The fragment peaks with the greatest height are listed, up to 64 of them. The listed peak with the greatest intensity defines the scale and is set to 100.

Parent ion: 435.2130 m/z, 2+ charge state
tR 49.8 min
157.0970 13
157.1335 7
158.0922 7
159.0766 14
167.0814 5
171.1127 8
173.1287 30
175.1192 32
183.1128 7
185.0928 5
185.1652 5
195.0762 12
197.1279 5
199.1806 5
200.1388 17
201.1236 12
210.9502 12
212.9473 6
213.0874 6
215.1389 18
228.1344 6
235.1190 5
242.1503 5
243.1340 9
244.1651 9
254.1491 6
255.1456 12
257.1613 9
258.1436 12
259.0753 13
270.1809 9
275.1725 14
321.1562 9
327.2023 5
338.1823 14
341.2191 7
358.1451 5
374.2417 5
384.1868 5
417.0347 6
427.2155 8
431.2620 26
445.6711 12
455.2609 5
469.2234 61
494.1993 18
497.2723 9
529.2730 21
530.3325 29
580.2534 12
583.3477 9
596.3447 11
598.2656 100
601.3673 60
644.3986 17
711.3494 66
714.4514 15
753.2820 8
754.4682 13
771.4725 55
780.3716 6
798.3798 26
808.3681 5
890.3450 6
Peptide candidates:
* ASLEMYR, probability 0.99
Mods: none
Chemical formula: C37H60N10O12S
Theoretical neutral mass: 868.4113 Da
Error: +0.2 ppm
Bonds covered: 6 of 6
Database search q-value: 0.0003
Source protein: Heterodisulfide reductase subunit B (hdrB, O66718)
Taxon: Aquifex aeolicus
Neutral mass: 868.411 Da
Order not fixed by the main ion series: none
Annotated peaks: y4 (598.2656) | y5 (711.3494) | y3 (469.2234) | y1 (175.1192) | y6 (798.3798) | b2 (159.0766) | y2 (338.1823) | y4-H2O (580.2534) | a3 (244.1651) | y2-NH3 (321.1562) | y1-NH3 (158.0922) | y6-H2O (780.3716) | b3-H2O (254.1491)

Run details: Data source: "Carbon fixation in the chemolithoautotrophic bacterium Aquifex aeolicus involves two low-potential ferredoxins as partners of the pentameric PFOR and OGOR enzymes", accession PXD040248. The origin of the sample is Aquifex aeolicus. Experimental condition: strain: VF5; material: cells; medium: SME mineral medium with thiosulfate under H2/CO2; time: late exponential phase; extract: total protein extract (5% SDS), S-Trap digestion. Peptides were generated by digestion with trypsin. The instrument in this experiment was Q Exactive; ions were fragmented by HCD.